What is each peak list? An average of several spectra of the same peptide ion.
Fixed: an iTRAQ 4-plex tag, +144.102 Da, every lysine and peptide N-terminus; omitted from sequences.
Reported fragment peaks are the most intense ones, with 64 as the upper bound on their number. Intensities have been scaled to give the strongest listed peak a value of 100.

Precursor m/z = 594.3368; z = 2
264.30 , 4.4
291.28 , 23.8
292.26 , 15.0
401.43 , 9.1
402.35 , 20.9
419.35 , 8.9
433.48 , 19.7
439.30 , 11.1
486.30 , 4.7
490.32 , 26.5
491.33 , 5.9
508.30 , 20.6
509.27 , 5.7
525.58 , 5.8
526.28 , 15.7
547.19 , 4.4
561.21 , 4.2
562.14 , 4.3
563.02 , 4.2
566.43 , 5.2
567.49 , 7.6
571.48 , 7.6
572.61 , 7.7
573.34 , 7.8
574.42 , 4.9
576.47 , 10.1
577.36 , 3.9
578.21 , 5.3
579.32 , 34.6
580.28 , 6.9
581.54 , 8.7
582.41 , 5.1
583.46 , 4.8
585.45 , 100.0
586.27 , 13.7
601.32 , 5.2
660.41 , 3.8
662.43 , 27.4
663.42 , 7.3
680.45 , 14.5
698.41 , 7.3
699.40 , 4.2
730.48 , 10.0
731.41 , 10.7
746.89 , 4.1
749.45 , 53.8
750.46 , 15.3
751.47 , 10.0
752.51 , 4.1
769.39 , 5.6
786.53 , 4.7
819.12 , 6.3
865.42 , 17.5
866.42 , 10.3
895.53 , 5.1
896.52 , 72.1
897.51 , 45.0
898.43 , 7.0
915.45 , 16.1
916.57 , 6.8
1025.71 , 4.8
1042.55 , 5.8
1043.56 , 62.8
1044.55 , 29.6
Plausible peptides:
1) FFSATAQK (0.99)
Calculated monoisotopic mass: 1186.6590 Da
Intensity explained: 56%
Protein: DEAD-box ATP-dependent RNA helicase 3, chloroplastic (RH3, Q8L7S8)
Location: 506-513
Residues whose order the peaks leave open: A4-T5
Peaks accounted for:
mz,ion
264.30,a1
291.28,y1
292.26,b1
402.35,y2-NH3
419.35,y2
439.30,b2
490.32,y3
491.33,y3 iso1
508.30,b3-H2O
526.28,b3
573.34,y4-H2O
579.32,b4-H2O
580.28,b4-H2O iso1
585.45,prec-H2O++
662.43,y5
663.42,y5 iso1
680.45,b5-H2O
698.41,b5
699.40,b5 iso1
731.41,y6-H2O
749.45,y6
750.46,y6 iso1
769.39,b6
896.52,y7

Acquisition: Species: Arabidopsis thaliana. Fragmentation type: CID. Expect fragment mass errors of up to 0.5 m/z.